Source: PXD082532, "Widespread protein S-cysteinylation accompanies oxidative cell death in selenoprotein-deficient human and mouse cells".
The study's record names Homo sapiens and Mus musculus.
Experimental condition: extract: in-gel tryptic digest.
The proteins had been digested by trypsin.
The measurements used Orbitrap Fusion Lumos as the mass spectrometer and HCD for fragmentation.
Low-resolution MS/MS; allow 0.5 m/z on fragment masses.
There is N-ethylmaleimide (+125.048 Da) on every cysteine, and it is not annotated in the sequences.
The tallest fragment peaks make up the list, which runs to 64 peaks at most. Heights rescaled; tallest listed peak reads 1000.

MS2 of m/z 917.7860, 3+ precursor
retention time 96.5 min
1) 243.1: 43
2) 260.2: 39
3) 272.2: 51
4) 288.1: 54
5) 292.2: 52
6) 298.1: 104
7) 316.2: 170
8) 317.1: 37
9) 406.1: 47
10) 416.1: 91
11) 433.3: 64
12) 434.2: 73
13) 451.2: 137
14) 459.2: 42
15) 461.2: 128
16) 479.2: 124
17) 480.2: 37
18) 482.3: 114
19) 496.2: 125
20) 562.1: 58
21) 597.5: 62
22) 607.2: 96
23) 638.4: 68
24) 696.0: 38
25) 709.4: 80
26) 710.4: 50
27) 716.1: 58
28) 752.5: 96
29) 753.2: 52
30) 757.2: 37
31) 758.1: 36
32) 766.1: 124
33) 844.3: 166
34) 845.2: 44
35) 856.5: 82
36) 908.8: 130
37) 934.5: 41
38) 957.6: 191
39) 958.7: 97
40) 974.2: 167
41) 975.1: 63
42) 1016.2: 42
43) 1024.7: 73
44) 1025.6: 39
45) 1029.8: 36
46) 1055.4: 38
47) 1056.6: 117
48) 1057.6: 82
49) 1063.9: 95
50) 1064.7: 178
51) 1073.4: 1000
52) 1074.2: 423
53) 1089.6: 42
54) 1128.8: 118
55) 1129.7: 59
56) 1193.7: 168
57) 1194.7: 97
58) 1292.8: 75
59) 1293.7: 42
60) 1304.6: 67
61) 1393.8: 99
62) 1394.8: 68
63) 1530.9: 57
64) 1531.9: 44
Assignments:
* 1073.4 = y20^2
* 957.6 = y9
* 316.2 = b2
* 1193.7 = y11
* 974.2 = y18^2
* 844.3 = y16^2
* 451.2 = a3
* 908.8 = y17^2
* 461.2 = b3-H2O
* 766.1 = y14^2
* 479.2 = b3
* 1056.6 = y10
* 482.3 = y4
* 298.1 = b2-H2O
* 1393.8 = y13
* 958.7 = y9 isotope
* 1194.7 = y11 isotope
* 607.2 = b4
* 856.5 = y8
* 709.4 = y7
* 1292.8 = y12
* 1024.7 = y19^2
* 1394.8 = y13 isotope
* 638.4 = y6
* 597.5 = y11^2
* 1530.9 = y14
* 288.1 = a2
* 272.2 = y2
* 1531.9 = y14 isotope
* 1293.7 = y12 isotope
* 480.2 = b3 isotope
Peptide: CSYQPTMEGVHTVHVTFAGVPIPR (secure)
Mods: only the fixed ones | Calculated mass: 2750.3309 Da | Intensity explained: 63% | Bond coverage: 18 of 23 | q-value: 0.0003 | Observed mass: 2750.336 Da